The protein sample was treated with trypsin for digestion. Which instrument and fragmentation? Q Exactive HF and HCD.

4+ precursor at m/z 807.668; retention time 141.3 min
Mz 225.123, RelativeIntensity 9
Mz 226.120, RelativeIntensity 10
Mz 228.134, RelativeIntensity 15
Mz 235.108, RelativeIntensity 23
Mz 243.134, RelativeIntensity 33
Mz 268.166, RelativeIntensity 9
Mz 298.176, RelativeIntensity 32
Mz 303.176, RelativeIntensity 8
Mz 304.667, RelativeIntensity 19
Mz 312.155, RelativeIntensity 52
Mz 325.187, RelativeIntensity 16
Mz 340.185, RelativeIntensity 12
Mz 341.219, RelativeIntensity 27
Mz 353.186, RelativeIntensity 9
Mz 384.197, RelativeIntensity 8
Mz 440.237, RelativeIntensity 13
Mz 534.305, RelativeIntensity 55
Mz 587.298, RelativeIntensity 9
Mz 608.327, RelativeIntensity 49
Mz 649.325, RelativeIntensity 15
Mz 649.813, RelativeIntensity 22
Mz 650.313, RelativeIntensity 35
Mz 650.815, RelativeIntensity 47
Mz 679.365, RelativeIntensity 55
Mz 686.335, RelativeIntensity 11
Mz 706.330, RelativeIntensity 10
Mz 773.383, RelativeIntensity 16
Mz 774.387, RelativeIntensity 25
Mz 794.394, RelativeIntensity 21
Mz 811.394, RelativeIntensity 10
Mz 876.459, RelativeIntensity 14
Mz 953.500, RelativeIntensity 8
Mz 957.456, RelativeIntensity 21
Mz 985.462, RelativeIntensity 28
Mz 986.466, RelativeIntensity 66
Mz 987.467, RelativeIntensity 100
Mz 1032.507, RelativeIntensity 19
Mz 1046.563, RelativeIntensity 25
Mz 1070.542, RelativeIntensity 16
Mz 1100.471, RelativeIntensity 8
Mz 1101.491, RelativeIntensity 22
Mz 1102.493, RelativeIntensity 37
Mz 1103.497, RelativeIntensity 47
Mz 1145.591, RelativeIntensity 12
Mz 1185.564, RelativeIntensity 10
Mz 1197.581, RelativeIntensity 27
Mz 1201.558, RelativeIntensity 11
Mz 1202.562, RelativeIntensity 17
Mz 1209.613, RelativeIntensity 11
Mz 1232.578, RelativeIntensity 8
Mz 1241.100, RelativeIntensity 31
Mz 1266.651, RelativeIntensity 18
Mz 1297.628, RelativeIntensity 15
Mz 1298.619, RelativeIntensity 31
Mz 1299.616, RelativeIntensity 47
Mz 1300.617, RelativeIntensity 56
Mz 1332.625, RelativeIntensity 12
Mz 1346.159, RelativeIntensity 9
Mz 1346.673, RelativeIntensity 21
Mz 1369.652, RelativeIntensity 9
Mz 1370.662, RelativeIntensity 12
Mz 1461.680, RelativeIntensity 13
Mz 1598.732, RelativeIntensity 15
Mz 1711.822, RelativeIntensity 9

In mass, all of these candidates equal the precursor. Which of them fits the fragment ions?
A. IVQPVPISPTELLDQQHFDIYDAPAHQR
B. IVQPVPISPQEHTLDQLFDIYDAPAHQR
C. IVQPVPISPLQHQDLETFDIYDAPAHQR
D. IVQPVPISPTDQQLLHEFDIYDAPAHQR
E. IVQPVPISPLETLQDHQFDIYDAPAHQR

Option D, IVQPVPISPTDQQLLHEFDIYDAPAHQR. Counting the matched b and y ions gives 16 for A, 16 for B, 16 for C, 19 for D and 16 for E.

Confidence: almost certain, 99%
Fragment assignments:
| m/z | ion |
|---|---|
| 303.176 | y2 |
| 440.237 | y3 |
| 608.327 | y5 |
| 304.667 | y5++ |
| 679.365 | y6 |
| 340.185 | y6++ |
| 794.394 | y7 |
| 957.456 | y8 |
| 1070.542 | y9 |
| 1185.564 | y10 |
| 1332.625 | y11 |
| 1461.680 | y12 |
| 1598.732 | y13 |
| 1711.822 | y14 |
| 1197.581 | y20++ |
| 1241.100 | y21++ |
| 1297.628 | y22++ |
| 1346.159 | y23++ |
| 341.219 | b3 |
| 1032.507 | y17-NH3++ |
| 1232.578 | y21-NH3++ |
| 298.176 | int. PIS |
| 325.187 | int. VQP |